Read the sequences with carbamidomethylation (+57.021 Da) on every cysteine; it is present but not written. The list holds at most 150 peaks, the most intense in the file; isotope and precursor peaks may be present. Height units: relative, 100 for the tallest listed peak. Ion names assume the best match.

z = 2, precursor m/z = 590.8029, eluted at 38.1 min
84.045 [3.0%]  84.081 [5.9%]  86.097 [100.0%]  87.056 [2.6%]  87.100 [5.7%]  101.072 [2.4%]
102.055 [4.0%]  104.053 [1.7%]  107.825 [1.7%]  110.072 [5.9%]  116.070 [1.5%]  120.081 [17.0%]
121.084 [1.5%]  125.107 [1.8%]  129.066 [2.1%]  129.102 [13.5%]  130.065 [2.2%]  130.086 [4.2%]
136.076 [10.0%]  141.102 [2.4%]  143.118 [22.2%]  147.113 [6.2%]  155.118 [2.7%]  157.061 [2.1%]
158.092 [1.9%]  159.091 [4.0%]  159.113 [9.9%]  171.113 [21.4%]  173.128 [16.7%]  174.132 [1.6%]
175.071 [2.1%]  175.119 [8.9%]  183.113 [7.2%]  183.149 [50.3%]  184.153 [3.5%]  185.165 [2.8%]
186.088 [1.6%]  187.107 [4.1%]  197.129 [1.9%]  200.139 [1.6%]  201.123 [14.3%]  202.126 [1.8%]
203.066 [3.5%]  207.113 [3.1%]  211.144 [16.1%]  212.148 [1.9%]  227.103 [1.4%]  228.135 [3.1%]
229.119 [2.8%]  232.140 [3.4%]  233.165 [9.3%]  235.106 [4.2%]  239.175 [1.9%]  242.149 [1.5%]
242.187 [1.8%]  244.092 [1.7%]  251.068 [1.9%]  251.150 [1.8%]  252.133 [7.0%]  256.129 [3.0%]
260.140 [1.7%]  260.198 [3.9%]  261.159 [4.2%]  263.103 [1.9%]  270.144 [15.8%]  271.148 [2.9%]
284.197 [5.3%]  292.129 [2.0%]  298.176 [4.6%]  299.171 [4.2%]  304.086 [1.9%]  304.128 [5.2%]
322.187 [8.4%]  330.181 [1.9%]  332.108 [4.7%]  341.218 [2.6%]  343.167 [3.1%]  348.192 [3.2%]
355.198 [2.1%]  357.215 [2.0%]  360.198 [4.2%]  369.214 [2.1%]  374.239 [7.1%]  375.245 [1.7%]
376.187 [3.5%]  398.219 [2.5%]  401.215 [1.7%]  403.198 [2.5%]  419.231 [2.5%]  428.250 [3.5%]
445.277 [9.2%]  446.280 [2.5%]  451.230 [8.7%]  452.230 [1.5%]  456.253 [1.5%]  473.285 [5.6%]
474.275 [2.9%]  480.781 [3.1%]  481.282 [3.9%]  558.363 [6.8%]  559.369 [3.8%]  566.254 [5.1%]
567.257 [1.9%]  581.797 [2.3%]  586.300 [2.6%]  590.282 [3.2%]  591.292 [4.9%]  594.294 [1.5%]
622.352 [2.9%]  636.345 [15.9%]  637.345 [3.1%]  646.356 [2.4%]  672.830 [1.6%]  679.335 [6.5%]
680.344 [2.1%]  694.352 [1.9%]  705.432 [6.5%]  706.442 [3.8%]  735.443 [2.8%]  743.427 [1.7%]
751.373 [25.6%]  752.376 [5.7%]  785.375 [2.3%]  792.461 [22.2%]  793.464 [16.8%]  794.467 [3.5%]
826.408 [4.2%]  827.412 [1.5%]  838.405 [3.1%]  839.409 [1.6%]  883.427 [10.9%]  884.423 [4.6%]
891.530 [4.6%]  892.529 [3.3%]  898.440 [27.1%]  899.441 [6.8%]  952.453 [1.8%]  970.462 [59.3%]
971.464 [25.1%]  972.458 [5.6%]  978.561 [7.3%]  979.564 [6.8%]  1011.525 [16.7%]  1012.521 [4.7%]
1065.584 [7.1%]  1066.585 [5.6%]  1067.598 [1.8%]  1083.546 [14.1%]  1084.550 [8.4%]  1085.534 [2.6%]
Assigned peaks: 175.12 (y1 +R), 322.19 (y2 +F), 451.23 (y3 +E), 566.25 (y4 +D), 679.34 (y5 +I), 826.41 (y6 +F), 883.43 (y7 +G), 970.46 (y8 +S), 1083.55 (y9 +L), 211.14 (b2 +PL), 298.18 (b3 +S), 355.20 (b4 +G), 158.09 (y1-NH3), 952.45 (y8-H2O), 183.15 (a2), 581.80 (prec-H2O++), 292.13 (int. SGF), 376.19 (int. FID), 84.05 (imm. E-H2O), 86.10 (imm. L/I), 102.06 (imm. E), 120.08 (imm. F), 87.10 (imm. L/I isotope), 121.08 (imm. F isotope), 184.15 (a2 isotope), 212.15 (b2 isotope), 452.23 (y3 isotope), 567.26 (y4 isotope), 680.34 (y5 isotope), 827.41 (y6 isotope), 884.42 (y7 isotope), 971.46 (y8 isotope), 1084.55 (y9 isotope)
Likeliest peptide: PLSGFIDEFR (0.99)
Elemental formula: C55H81N13O16
Share of listed intensity explained: 40%
Neutral mass: 1179.591 Da
Order not shown by the fragments: none

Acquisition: The material is from Pocillopora acuta. Sample conditions: material: whole larvae (pool of 10); time: stage 4 settler. Cleavage enzyme: trypsin. Instrument: Q Exactive HF; fragmentation: HCD.